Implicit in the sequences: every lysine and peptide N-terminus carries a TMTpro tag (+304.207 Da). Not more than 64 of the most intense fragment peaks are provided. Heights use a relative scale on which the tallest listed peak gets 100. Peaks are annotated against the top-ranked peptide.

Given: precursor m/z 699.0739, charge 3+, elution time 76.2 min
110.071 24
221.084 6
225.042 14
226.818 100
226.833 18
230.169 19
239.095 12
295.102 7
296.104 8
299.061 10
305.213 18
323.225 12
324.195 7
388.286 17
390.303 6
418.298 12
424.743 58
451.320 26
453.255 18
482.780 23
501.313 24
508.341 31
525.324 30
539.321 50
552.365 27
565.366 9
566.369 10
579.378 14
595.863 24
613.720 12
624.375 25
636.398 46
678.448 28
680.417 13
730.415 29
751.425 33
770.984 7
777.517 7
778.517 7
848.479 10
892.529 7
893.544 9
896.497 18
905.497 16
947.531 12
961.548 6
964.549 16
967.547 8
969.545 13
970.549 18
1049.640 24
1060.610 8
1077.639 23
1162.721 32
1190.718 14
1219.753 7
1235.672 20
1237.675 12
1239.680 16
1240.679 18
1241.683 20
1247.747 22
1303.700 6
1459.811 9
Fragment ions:
- y1 +K, 451.32
- y2 +G, 508.34
- y3 +A, 579.38
- y4 +G, 636.40
- y5 +N(+0.98), 751.43
- y6 +P, 848.48
- y6++, 424.74
- y7 +G, 905.50
- y7++, 453.26
- b3++ +RGE, 324.20
- b6 +IFG, 964.55
- b6++, 482.78
- b7 +L, 1077.64
- b7++, 539.32
- b8 +L, 1190.72
- b8++, 595.86
- b9 +G, 1247.75
- b9++, 624.38
- b11 +PN(+0.98), 1459.81
- b11++, 730.42
- b2-NH3, 501.31
- b6-NH3, 947.53
- b7-NH3, 1060.61
- a7, 1049.64
- a8, 1162.72
- a9, 1219.75
- whole tag, 305.21
Call: RGEIFGLLGPN(+0.98)GAGK (firm)
Monoisotopic mass: 2094.2083 Da
Intensity explained: 51%
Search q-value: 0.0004

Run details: Peptides were produced with trypsin as the protease. Spectrometer: Orbitrap Fusion Lumos.